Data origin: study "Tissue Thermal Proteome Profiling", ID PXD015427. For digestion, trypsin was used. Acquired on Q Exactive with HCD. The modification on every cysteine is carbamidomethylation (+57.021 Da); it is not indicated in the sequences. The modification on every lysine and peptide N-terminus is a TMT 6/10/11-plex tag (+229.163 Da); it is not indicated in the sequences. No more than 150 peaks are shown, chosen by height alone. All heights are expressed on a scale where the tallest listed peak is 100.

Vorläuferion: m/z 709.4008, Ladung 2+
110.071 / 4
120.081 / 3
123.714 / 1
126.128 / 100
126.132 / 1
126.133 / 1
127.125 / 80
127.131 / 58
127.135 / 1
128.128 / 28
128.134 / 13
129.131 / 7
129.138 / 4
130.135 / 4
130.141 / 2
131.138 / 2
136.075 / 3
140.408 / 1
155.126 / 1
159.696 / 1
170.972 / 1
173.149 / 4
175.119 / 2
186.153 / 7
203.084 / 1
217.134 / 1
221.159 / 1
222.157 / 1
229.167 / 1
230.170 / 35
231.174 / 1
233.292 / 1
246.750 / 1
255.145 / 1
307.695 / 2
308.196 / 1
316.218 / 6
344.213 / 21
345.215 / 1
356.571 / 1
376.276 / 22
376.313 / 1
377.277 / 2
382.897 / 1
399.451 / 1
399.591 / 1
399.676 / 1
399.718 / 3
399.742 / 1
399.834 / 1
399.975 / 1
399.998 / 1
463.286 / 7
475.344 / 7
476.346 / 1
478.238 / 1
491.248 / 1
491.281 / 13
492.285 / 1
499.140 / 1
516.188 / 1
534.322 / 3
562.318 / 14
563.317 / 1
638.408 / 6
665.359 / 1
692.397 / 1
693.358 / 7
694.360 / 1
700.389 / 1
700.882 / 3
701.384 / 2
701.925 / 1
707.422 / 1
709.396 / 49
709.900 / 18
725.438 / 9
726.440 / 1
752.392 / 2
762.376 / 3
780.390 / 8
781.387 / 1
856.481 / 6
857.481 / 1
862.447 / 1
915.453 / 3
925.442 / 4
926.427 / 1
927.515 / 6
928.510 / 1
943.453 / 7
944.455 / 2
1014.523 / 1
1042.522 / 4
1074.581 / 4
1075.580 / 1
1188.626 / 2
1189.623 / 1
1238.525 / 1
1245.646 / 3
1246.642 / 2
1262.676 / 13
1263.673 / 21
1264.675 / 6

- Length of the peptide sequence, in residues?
  Peptide length = 8 residues.

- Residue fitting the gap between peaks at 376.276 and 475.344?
  The match is valine (V): gap 99.068, residue mass 99.068.

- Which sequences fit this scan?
  NFAMSYVK [99%]

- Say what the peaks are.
  376.276 -> y1, 475.344 -> y2, 638.408 -> y3, 725.438 -> y4, 856.481 -> y5, 927.515 -> y6, 1074.581 -> y7, 344.213 -> b1, 491.281 -> b2, 562.318 -> b3, 693.358 -> b4, 780.390 -> b5, 943.453 -> b6, 1042.522 -> b7, 707.422 -> y4-H2O, 762.376 -> b5-H2O, 925.442 -> b6-H2O, 926.427 -> b6-NH3, 316.218 -> a1, 463.286 -> a2, 534.322 -> a3, 665.359 -> a4, 752.392 -> a5, 915.453 -> a6, 1014.523 -> a7, 700.389 -> prec-H2O++, 700.882 -> prec-NH3++, 709.396 -> prec++, 203.084 -> int(AM), 120.081 -> imm F, 136.075 -> imm Y, 230.170 -> whole tag, 126.128 -> reporter, 126.132 -> reporter, 126.133 -> reporter, 127.125 -> reporter, 127.131 -> reporter, 127.135 -> reporter, 128.128 -> reporter, 128.134 -> reporter, 129.131 -> reporter, 129.138 -> reporter, 130.135 -> reporter, 130.141 -> reporter, 131.138 -> reporter, 231.174 -> whole tag 13C, 345.215 -> b1 13C, 377.277 -> y1 13C, 476.346 -> y2 13C, 492.285 -> b2 13C, 563.317 -> b3 13C, 694.360 -> b4 13C, 701.384 -> prec-NH3++ 13C, 709.900 -> prec++ 13C, 726.440 -> y4 13C, 781.387 -> b5 13C, 857.481 -> y5 13C, 928.510 -> y6 13C, 944.455 -> b6 13C, 1075.580 -> y7 13C